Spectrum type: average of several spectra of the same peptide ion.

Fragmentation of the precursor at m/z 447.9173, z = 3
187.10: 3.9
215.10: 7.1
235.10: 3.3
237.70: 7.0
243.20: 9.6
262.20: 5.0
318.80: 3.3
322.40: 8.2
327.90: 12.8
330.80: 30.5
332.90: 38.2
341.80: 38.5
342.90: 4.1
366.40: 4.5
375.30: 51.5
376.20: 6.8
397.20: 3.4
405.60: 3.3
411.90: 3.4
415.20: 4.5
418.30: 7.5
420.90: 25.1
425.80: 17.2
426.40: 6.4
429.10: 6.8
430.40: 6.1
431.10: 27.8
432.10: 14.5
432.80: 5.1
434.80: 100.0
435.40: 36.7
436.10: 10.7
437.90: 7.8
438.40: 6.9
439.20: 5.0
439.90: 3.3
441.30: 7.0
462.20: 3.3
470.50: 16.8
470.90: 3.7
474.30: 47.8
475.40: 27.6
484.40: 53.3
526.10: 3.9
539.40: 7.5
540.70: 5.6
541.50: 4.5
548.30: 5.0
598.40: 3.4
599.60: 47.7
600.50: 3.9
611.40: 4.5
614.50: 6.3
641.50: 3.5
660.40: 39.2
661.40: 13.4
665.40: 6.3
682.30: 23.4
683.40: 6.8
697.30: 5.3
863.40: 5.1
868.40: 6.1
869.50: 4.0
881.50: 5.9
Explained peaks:
b(8)²⁺	434.80
b(9)²⁺	484.40
y(3)	375.30
y(4)	474.30
y(6)	660.40
b(6)²⁺	341.80
b(6)-H2O²⁺	332.90
y(6)²⁺	330.80
b(6)	682.30
b(8)-H2O²⁺	425.80
y(6) M+1	661.40
y(3) M+1	376.20
b(6) M+1	683.40
b(8)	868.40
b(8) M+1	869.50
b(11)²⁺	598.40
First choice: LIRDSPDAVEVK
Reliability: 90%
Bonds covered: 4 of 11

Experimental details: The sample derives from Rattus norvegicus. Fragmentation used: CID. Fragments were measured at unit resolution, so match them within 0.5 m/z.